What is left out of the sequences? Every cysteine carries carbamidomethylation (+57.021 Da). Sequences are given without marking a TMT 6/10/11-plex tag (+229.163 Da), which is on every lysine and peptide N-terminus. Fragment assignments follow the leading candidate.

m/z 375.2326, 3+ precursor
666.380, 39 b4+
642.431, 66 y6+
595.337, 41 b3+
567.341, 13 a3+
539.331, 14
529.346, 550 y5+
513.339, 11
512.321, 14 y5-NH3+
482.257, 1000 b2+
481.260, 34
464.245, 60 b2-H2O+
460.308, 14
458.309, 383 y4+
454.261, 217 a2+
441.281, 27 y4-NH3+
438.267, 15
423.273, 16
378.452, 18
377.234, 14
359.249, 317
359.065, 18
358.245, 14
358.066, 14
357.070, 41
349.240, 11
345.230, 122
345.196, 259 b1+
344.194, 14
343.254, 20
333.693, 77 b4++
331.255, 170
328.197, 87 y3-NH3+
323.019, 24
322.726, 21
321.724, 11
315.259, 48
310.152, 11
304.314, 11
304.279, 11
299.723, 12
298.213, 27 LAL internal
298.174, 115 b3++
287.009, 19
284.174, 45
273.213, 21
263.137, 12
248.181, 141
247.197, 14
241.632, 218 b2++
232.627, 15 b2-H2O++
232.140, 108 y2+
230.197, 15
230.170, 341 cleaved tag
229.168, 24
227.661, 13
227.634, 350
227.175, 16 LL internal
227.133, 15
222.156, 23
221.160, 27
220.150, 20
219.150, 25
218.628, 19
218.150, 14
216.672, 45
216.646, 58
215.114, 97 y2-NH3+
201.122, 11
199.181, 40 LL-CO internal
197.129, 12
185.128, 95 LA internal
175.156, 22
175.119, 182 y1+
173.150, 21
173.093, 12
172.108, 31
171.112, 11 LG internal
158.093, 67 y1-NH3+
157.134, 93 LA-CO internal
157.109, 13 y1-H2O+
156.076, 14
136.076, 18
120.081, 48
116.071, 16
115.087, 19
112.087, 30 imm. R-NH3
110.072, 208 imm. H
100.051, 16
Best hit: DHLALLGR
How sure: 99%
PTMs: only the fixed ones
Elemental formula: C47[13C]4H87N14[15N]O13
Calculated monoisotopic mass: 1122.6712 Da
Precursor mass error: +4.2 ppm
Explained intensity: 68%
From protein: Cathepsin Z (Ctsz, Q9R1T3)
Protein positions: 42-49

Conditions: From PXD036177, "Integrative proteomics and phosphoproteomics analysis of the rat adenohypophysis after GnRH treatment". The sample comes from Rattus norvegicus. Conditions of this sample: material: adenohypophysis; multiplexed conditions: negative control and GnRH (gonadorelin) treated. Protease used: trypsin. Tandem mass spectra were obtained on Q Exactive HF by means of HCD fragmentation.